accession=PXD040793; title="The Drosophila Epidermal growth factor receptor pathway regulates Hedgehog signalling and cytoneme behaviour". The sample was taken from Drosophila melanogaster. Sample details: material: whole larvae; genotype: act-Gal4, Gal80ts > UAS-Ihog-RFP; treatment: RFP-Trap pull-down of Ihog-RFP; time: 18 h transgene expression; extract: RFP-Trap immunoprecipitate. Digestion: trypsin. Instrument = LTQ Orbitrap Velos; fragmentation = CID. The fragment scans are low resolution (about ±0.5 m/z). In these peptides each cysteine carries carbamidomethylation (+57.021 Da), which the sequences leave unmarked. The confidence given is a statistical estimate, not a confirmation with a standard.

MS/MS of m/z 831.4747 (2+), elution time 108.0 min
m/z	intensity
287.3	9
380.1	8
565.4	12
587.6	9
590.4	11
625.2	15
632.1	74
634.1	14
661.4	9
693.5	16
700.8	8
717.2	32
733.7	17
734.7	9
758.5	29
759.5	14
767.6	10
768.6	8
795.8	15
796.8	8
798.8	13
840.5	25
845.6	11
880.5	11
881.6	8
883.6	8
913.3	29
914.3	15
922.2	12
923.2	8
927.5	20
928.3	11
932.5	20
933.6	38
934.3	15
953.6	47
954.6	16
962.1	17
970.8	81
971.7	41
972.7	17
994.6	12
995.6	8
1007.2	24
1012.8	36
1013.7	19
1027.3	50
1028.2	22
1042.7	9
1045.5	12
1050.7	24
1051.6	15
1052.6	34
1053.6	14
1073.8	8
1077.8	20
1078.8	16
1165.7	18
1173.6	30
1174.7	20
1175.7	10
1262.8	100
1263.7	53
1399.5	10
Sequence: NDGLPIVIFKVQYR, probability 0.99
Mods: none
Share of listed intensity explained: 33%
Bond coverage: 9 of 13
Source protein: Interference hedgehog (ihog, Q9VM64)
Residues: 490-503
Protein's organism: Drosophila melanogaster
Order taken from the database: N1-D2, V11-R14
What each peak is: b3 at 287.3; y4 at 565.4; y10^2 at 632.1; y5 at 693.5; y12^2 at 717.2; y6 at 840.5; y7 at 953.6; y7 13C at 954.6; y8 at 1052.6; y8 13C at 1053.6; y9 at 1165.7; y10 at 1262.8; y10 13C at 1263.7